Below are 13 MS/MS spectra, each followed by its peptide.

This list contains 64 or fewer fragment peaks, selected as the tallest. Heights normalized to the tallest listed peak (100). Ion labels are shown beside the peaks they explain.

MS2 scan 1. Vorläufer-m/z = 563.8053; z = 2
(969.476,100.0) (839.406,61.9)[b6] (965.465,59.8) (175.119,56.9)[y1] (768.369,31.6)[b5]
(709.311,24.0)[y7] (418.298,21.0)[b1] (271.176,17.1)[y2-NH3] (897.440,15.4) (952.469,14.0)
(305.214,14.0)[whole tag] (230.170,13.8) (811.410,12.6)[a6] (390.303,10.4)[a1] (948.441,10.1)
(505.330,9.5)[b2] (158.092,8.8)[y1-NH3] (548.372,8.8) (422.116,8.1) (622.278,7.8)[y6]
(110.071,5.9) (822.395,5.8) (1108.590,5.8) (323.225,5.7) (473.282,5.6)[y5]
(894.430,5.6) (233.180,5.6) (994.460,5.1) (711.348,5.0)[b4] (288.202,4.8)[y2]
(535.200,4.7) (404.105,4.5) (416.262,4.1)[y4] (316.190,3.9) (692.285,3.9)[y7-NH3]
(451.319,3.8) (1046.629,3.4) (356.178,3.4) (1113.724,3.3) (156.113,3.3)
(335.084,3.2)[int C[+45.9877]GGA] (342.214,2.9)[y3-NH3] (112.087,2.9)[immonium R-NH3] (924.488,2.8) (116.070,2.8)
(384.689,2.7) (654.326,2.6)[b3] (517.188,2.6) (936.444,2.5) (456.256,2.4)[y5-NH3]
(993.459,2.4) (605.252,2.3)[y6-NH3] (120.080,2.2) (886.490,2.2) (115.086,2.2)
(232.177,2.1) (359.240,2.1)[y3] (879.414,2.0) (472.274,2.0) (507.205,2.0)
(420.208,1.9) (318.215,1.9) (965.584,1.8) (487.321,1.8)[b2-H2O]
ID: [+304.2071]-ISC[+45.9877]GGAIR (90%)
Taxon: Mus musculus | Observed mass: 1125.596 Da

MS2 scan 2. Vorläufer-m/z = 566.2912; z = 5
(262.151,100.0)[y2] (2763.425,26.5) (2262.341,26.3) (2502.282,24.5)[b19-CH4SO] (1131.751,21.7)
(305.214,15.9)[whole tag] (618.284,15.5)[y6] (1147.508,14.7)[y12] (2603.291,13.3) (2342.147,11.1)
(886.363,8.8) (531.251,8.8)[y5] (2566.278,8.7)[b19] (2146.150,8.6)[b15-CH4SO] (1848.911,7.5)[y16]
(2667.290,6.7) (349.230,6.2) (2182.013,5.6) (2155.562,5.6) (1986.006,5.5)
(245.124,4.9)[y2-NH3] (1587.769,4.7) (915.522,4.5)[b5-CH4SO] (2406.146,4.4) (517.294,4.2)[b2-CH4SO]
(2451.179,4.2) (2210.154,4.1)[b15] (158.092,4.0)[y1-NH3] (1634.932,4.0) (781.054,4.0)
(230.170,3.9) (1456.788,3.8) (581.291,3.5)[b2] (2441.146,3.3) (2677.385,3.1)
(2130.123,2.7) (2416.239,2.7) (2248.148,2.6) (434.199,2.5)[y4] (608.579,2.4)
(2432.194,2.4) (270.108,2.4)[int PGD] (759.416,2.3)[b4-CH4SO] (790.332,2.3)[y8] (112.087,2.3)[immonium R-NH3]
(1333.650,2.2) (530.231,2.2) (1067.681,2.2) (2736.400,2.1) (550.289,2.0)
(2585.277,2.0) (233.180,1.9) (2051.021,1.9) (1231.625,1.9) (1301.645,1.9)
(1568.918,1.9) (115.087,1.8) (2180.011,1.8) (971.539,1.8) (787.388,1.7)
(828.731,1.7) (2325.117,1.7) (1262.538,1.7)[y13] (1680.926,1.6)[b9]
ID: [+304.2071]-M[+15.9949]ELERPGK[+304.2071]DGGSRGDSPGDSR (90%)
PTMs: a TMTpro tag on the N-terminus, oxidation on M1 and a TMTpro tag on K8 | Molecular formula: C102[13C]14H193N33[15N]4O42S | Mass error: +0.7 ppm | Explained intensity: 53% | Cleavages seen: 9 of 20 | Observed mass: 2826.420 Da | Order not fixed by the main ion series: M1-E2, L3-R5, P6-K8, G10-R13, G14-D15, G18-D19, S20-R21

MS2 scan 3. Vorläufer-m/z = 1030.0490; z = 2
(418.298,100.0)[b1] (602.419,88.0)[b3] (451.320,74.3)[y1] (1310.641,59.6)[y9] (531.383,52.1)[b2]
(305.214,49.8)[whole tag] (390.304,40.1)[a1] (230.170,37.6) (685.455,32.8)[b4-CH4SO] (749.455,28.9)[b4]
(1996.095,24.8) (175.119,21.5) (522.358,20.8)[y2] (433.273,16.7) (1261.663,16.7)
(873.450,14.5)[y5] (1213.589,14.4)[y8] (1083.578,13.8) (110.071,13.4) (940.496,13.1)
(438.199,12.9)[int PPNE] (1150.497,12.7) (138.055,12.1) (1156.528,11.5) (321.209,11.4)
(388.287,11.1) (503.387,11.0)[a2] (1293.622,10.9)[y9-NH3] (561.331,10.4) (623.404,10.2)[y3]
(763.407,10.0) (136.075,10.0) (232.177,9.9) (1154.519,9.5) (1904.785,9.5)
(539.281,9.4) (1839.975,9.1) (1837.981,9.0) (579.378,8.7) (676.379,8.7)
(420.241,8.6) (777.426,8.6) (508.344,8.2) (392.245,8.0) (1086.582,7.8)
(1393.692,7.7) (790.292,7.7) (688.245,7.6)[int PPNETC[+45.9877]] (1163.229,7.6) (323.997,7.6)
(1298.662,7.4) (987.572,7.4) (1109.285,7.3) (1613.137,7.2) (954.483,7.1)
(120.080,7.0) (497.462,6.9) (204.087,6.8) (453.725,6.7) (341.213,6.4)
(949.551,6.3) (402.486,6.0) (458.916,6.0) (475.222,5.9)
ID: [+304.2071]-LLAM[+15.9949]PPNETC[+45.9877]TAK[+304.2071] (90%)
Taxon: Mus musculus | Observed mass: 2058.083 Da

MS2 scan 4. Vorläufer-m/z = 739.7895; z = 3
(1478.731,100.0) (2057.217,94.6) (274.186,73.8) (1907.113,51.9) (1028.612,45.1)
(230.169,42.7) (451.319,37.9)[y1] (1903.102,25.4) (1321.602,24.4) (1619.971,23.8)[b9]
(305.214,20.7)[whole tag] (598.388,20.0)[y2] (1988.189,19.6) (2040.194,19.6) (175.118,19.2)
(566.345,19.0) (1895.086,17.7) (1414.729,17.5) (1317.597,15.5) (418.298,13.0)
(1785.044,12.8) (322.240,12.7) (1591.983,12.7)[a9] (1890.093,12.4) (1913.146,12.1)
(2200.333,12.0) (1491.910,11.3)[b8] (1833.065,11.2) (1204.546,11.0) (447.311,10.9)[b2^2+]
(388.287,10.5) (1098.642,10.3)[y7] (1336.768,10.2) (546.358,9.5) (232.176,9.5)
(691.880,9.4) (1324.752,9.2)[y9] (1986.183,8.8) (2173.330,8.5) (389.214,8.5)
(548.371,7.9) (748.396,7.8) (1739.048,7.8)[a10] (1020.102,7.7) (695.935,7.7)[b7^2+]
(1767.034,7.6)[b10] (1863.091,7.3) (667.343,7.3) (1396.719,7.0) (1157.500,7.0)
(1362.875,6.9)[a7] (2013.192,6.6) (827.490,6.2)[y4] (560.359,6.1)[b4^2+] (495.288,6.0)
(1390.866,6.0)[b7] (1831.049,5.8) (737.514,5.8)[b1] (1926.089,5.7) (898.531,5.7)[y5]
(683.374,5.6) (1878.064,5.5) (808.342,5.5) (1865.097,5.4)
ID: [+304.2071]-K[+304.2071]RPETVATQFK[+304.2071] (99%)
PTMs: a TMTpro tag on the N-terminus, a TMTpro tag on K1 and a TMTpro tag on K11 | Molecular formula: C82[13C]21H172N20[15N]6O26 | Mass error: +0.2 ppm | Explained intensity: 20% | Cleavages seen: 8 of 10 | Taxon: Mus musculus | Observed mass: 2216.347 Da | Order not fixed by the main ion series: P3-E4, T5-V6

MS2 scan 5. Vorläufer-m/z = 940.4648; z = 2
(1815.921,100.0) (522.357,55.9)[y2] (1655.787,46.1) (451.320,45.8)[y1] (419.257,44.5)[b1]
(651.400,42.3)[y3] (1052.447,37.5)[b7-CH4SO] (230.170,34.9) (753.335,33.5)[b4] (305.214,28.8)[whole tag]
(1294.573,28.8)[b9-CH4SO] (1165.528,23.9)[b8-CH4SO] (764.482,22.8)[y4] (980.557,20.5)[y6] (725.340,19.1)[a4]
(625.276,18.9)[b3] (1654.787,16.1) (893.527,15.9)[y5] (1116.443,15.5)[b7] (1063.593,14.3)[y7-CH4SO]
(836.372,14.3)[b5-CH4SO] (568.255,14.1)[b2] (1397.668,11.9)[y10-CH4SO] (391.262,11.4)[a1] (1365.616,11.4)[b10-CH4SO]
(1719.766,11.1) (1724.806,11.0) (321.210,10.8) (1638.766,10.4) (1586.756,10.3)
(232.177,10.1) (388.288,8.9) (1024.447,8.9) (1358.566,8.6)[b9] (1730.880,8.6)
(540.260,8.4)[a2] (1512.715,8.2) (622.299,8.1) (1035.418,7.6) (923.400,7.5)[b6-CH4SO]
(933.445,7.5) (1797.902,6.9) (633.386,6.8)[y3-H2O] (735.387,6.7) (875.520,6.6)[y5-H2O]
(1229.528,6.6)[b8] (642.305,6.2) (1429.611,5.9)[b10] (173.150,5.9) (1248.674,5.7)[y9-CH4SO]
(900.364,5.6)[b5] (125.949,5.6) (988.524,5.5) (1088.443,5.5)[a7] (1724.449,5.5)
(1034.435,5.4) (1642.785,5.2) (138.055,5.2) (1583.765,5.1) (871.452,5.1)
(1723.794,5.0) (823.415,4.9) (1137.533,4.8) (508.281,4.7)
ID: [+304.2071]-NC[+45.9877]GQM[+15.9949]SEIEAK[+304.2071] (90%)
Taxon: Mus musculus | Observed mass: 1878.915 Da

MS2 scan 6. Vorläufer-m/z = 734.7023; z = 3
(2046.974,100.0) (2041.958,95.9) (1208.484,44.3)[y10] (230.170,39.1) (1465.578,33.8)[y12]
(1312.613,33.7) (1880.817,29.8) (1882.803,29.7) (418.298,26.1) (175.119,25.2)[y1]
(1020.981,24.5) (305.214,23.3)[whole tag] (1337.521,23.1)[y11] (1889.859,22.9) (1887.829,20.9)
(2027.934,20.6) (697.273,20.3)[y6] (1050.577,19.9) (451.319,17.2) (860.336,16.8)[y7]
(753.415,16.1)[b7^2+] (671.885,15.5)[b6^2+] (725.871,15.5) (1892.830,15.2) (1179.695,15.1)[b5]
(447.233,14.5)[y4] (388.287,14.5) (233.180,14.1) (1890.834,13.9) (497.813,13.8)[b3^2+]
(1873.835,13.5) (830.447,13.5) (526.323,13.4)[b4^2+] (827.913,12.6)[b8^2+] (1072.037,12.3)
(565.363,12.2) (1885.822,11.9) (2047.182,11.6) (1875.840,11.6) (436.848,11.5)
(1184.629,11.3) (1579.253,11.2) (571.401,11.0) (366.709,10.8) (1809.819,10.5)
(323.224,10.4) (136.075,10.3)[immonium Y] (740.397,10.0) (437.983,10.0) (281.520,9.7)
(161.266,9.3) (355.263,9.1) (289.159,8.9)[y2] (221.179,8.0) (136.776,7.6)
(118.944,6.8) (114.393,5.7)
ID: [+304.2071]-K[+304.2071]QEGQYYC[+45.9877]TASNR (90%)
Taxon: Mus musculus | Observed mass: 2201.085 Da

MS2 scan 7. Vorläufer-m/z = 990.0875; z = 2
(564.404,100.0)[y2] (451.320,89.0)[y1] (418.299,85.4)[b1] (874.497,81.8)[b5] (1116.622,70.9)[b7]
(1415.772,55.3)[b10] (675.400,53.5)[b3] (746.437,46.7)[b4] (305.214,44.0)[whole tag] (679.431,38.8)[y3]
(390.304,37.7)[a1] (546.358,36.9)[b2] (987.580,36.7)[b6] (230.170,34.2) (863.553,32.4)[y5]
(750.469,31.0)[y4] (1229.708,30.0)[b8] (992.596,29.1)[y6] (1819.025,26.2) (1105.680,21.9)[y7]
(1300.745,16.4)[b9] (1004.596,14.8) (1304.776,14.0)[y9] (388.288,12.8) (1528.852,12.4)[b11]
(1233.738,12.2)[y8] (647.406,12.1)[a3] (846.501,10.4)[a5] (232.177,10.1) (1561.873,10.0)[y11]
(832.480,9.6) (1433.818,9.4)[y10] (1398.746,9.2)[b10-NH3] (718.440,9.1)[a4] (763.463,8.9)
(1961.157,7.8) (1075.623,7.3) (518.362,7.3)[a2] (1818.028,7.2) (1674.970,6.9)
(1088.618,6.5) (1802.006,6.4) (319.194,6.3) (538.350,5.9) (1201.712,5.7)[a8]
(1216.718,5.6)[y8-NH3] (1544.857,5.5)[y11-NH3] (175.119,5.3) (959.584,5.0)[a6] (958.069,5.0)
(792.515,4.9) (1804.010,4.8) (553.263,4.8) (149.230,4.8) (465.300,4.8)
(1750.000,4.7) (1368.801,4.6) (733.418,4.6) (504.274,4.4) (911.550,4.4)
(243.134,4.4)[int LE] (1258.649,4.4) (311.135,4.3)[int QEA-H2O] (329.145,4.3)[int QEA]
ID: [+304.2071]-LQEAQLELADIK[+304.2071] (99%)
PTMs: a TMTpro tag on the N-terminus and a TMTpro tag on K12 | Molecular formula: C76[13C]14H153N17[15N]4O27 | Mass error: +0.4 ppm | Explained intensity: 82% | Cleavages seen: 11 of 11 | Taxon: Mus musculus | Observed mass: 1978.160 Da | Order not fixed by the main ion series: none

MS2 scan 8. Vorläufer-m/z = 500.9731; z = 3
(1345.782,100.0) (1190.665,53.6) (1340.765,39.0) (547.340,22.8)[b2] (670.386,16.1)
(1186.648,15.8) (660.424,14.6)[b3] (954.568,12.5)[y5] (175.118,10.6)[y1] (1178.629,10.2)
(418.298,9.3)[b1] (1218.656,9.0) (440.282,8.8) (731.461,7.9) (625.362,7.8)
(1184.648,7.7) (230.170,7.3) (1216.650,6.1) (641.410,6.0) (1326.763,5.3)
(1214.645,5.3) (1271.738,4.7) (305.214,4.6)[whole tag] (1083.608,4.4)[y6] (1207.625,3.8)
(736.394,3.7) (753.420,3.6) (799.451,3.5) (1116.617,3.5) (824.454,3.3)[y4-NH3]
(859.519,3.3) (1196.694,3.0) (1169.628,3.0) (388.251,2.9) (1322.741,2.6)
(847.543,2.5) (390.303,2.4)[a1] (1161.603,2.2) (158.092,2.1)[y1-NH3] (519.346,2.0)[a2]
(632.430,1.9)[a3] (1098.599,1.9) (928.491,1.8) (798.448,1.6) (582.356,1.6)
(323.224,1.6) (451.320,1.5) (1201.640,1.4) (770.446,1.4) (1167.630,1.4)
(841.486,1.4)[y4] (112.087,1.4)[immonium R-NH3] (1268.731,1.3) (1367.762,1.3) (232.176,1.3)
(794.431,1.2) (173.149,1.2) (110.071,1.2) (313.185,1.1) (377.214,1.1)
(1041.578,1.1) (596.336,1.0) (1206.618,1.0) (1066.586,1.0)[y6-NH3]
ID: [+304.2071]-IELSK[+304.2071]M[+15.9949]R (95%)
PTMs: a TMTpro tag on the N-terminus, a TMTpro tag on K5 and oxidation on M6 | Molecular formula: C53[13C]14H119N13[15N]4O18S | Mass error: -1.1 ppm | Explained intensity: 20% | Cleavages seen: 4 of 6 | Taxon: Mus musculus | Observed mass: 1499.897 Da | Order not fixed by the main ion series: S4-M6

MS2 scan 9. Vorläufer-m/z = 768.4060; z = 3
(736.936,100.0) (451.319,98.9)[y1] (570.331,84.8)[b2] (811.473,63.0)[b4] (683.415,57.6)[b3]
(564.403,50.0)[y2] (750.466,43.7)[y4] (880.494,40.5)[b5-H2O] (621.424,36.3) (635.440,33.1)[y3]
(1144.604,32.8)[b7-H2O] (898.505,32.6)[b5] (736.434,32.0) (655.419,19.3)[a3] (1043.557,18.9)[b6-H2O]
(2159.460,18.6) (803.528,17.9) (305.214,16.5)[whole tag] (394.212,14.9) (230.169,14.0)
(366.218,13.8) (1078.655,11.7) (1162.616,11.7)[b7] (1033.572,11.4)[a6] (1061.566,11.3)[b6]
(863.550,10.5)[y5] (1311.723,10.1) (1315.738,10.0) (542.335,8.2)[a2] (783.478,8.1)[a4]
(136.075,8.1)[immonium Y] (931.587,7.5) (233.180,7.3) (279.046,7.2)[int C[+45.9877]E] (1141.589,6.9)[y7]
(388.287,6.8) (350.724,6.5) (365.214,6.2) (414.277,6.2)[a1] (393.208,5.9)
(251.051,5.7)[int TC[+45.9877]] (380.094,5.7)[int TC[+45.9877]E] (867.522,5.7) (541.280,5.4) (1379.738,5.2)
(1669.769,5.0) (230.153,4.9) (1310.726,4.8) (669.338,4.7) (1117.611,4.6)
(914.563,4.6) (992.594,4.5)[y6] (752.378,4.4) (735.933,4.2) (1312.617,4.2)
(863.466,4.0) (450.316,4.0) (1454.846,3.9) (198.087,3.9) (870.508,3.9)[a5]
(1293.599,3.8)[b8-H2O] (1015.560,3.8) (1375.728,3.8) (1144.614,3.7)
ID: [+304.2071]-HQIQSYTC[+45.9877]EIDALK[+304.2071] (90%)
Taxon: Mus musculus | Observed mass: 2302.196 Da

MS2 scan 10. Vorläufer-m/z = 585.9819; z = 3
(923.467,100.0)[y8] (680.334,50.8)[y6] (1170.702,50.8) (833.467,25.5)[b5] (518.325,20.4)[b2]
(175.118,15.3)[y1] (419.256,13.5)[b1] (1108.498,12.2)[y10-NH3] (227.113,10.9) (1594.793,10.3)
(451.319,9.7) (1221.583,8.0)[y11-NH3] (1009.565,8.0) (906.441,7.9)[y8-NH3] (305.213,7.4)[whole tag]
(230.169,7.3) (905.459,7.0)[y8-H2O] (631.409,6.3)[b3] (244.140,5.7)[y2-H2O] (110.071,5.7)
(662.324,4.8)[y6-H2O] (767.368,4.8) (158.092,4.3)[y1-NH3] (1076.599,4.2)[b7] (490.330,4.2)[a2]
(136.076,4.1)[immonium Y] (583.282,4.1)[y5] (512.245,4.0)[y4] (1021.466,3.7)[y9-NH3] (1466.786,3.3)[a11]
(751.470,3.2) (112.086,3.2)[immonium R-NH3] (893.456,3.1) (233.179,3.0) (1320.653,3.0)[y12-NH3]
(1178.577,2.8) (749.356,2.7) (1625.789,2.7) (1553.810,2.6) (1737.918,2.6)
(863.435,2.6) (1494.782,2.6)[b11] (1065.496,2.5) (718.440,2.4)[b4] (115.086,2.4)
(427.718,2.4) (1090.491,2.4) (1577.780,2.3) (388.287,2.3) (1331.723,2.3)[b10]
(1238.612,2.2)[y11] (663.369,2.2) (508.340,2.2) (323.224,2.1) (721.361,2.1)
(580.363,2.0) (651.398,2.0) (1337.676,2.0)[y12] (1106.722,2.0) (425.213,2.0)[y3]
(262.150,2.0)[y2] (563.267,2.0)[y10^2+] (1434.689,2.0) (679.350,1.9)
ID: [+304.2071]-NVLSDSRPASYSR (99%)
PTMs: a TMTpro tag on the N-terminus | Molecular formula: C68[13C]7H123N21[15N]2O25 | Mass error: +0.2 ppm | Explained intensity: 67% | Cleavages seen: 11 of 12 | Taxon: Mus musculus | Observed mass: 1754.924 Da | Order not fixed by the main ion series: S6-R7

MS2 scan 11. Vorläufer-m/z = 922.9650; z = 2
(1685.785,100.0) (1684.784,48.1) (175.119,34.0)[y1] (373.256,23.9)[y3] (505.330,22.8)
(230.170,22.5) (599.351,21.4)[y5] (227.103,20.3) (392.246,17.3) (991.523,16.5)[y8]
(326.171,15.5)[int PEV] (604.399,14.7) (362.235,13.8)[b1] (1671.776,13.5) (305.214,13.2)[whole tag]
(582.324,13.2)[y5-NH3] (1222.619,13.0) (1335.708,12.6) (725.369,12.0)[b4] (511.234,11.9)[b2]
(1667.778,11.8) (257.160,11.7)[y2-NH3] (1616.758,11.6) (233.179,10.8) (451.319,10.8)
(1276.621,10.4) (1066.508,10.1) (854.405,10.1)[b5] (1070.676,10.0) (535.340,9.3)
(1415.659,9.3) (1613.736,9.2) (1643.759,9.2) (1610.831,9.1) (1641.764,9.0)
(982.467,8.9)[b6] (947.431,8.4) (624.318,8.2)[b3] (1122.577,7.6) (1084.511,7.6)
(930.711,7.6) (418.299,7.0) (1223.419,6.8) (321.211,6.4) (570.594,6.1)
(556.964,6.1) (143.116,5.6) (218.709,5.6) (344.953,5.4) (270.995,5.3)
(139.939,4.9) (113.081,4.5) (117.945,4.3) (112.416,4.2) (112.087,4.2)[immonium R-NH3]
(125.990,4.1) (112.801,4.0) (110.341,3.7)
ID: [+304.2071]-GC[+45.9877]LTEQTYPEVVR (90%)
Taxon: Mus musculus | Observed mass: 1843.915 Da

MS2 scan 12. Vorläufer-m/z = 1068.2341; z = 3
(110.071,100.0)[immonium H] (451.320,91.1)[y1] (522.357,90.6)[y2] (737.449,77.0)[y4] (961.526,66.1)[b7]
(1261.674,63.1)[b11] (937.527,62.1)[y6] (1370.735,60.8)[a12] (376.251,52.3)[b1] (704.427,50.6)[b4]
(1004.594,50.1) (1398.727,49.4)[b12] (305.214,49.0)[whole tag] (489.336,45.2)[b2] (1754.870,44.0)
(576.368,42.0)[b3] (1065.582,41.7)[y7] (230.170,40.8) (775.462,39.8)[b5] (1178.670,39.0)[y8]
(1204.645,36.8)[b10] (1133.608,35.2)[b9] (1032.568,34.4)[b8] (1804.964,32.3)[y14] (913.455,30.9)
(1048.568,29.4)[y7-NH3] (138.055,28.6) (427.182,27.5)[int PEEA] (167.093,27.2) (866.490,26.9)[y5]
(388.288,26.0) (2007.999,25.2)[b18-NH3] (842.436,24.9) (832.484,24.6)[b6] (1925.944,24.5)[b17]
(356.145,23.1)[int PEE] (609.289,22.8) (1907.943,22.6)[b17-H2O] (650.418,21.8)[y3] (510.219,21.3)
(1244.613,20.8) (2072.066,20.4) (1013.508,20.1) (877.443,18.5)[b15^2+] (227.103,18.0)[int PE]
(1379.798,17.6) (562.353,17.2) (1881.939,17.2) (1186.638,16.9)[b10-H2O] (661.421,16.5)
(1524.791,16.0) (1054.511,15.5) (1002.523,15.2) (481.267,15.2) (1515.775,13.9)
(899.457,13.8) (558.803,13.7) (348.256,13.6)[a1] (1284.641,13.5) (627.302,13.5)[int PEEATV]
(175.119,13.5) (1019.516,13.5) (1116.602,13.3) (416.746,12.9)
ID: [+304.2071]-ALSQAGEATAGHPEEATVIQAESQAK[+304.2071] (99%)
PTMs: a TMTpro tag on the N-terminus and a TMTpro tag on K26 | Molecular formula: C124[13C]14H226N34[15N]4O48 | Mass error: +1.3 ppm | Explained intensity: 70% | Cleavages seen: 22 of 25 | Taxon: Mus musculus | Observed mass: 3201.680 Da | Order not fixed by the main ion series: P13-E15, A16-T17

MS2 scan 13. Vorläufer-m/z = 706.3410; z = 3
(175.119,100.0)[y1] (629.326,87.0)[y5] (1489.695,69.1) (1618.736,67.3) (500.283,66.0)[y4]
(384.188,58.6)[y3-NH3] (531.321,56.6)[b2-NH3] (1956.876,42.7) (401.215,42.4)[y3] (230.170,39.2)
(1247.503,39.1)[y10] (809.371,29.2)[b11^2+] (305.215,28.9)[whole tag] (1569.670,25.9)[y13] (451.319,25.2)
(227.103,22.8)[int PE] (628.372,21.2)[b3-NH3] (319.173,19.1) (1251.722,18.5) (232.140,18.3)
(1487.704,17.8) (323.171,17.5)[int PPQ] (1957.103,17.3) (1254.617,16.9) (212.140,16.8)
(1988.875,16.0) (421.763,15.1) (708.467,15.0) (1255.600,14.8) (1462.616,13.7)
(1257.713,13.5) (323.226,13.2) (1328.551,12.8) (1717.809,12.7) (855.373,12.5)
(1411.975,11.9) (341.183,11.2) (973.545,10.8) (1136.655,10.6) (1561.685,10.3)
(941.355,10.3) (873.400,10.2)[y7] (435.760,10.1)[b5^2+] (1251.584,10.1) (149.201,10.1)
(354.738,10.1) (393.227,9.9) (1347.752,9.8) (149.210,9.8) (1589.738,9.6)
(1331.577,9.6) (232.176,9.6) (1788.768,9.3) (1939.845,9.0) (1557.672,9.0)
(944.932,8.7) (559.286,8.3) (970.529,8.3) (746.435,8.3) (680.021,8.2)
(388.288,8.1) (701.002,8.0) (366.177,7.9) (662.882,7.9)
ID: [+304.2071]-SRPPQPC[+45.9877]QEDEVPER (90%)
Taxon: Mus musculus | Observed mass: 2116.001 Da

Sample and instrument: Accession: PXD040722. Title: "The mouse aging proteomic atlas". The sample material stems from Mus musculus. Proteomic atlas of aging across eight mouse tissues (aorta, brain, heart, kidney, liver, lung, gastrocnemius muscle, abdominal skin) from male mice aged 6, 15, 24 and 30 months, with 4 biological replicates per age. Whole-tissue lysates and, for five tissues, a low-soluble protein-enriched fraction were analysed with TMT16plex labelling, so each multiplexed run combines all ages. The proteins were cleaved with trypsin. MS used: Orbitrap Fusion Lumos.